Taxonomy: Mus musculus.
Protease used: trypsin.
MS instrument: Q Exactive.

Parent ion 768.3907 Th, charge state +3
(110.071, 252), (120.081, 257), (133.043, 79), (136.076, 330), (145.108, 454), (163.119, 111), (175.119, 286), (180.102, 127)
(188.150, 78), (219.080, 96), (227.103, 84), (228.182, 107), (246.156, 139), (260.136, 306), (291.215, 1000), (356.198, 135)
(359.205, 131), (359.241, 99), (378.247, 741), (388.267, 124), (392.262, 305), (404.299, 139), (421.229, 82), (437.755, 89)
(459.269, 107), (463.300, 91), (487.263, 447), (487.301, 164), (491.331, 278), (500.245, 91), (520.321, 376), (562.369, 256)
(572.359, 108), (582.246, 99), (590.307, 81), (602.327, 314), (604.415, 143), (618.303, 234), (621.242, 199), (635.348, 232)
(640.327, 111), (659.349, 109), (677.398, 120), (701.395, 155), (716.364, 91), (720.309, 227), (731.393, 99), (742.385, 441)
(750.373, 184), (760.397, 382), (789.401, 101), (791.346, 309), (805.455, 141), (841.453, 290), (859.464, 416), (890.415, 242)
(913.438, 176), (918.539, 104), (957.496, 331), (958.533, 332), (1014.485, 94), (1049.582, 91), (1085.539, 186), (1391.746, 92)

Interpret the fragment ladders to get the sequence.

The precursor appears at m/z 768.3907 with charge 3+; its neutral mass is 2302.150 Da.

y series, read from the C-terminus, beginning at water plus a proton (19.018):
y1 291.215: +272.197 = K(+144.10)
y2 392.262: +101.047 = T
y3 463.300: +71.038 = A
y4 520.321: +57.021 = G
y5 635.348: +115.027 = D
y6 750.373: +115.025 = D
y7 913.438: +163.065 = Y
y8 1014.485: +101.047 = T
MH+ exceeds the last y ion by 1288.67, corresponding to a stretch of undetermined residues

Reading the b ions from the N-terminus, with a proton (1.007) as the start:
b1 246.156: +245.149 = T with the terminal +144.10
b2 359.241: +113.085 = L/I
b3 487.301: +128.060 = Q
b4 602.327: +115.026 = D
b5 659.349: +57.022 = G
b6 760.397: +101.048 = T
b7 859.464: +99.067 = V
b8 958.533: +99.069 = V

Across the two ladders, b 958.533 to the complement of y 1014.485: 331.15 = a stretch of undetermined residues

What the steps support is (itraq4)-TLQDGTVV<gap 331.15>TYDDGATK(itraq4); they leave the rest open. L stands for leucine or isoleucine, which have the same mass.

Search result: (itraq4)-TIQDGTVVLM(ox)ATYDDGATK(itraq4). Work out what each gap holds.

LM(ox)A accounts for the 331.15 gap (calc. 331.157).
Whole peptide: calculated 2302.161 Da, measured 2302.150.

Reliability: secure, 99%
Fragment ions: 136.076 immonium Y, 145.108 intact tag, 219.080 int(M(ox)A), 246.156 b(1), 291.215 y(1), 359.241 b(2), 392.262 y(2), 463.300 y(3), 487.301 b(3), 520.321 y(4), 602.327 b(4), 635.348 y(5), 659.349 b(5), 742.385 b(6)-H2O, 750.373 y(6), 760.397 b(6), 841.453 b(7)-H2O, 859.464 b(7), 913.438 y(7), 958.533 b(8), 1014.485 y(8)